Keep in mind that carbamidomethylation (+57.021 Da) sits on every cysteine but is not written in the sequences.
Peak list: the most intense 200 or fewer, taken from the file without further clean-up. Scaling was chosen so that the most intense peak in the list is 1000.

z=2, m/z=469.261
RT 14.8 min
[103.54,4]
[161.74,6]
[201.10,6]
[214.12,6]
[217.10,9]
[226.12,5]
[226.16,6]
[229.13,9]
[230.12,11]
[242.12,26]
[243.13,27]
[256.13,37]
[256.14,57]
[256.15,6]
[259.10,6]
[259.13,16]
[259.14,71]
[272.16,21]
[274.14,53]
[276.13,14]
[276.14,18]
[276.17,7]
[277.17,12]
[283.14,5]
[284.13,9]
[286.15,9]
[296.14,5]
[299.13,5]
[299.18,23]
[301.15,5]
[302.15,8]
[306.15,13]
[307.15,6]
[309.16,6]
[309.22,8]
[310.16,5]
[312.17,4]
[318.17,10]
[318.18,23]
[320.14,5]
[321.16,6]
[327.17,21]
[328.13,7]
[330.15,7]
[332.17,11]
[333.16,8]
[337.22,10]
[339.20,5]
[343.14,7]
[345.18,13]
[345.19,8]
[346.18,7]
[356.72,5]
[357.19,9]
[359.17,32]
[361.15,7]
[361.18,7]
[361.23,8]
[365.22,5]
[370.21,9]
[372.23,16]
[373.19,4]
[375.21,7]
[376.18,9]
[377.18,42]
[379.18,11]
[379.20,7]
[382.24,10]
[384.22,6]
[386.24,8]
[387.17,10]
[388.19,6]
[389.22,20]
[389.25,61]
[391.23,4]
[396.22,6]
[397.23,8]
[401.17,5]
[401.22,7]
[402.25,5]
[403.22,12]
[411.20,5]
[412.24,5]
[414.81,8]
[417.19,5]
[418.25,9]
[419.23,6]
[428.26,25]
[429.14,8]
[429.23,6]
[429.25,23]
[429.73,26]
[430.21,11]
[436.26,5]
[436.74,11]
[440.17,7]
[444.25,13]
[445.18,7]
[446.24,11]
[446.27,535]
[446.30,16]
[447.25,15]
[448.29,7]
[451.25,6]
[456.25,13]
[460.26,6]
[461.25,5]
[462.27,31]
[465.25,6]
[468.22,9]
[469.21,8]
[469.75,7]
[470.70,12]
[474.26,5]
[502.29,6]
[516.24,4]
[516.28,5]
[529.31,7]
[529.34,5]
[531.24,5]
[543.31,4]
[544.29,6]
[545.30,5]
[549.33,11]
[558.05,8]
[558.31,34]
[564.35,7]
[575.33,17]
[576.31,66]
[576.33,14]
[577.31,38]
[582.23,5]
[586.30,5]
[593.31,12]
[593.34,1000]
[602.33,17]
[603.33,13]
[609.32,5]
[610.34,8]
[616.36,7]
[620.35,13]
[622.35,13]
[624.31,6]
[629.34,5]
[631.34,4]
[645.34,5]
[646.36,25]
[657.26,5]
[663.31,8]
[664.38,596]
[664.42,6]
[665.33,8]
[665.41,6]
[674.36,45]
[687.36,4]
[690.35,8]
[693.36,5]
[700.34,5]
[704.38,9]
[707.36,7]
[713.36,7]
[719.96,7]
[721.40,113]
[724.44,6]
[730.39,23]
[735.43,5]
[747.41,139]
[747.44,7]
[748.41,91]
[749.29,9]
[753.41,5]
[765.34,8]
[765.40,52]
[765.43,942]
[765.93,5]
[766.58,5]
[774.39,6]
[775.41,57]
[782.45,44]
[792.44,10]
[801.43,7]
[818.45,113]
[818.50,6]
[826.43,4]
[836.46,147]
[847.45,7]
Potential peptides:
- TATAFGITR (firm)
PTMs: none
Elemental formula: C41H68N12O13
Monoisotopic mass: 936.5029 Da
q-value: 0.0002
Measured neutral mass: 936.507 Da
Fragment matches: y5 593.34, y7 765.43, y6 664.38, y4 446.27, y8 836.46, y7-H2O 747.41, y8-H2O 818.45, y7-H2O 13C 748.41, y2-NH3 259.14, y5-NH3 576.31, y3 389.25, b3 274.14, int. TAFG 377.18, y5-NH3 13C 577.31, b3-H2O 256.13, y4-H2O 428.26, y4-NH3 429.25, int. GIT 272.16, b4-H2O 327.17, int. AFGI 389.22, y5-H2O 575.33, y3-NH3 372.23, b4 345.18, y2 276.17, b4 13C 346.18, parent-H2O^2 460.26, int. FGIT 419.23

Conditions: Cleaved with trypsin. Tandem mass spectra were obtained on timsTOF Pro.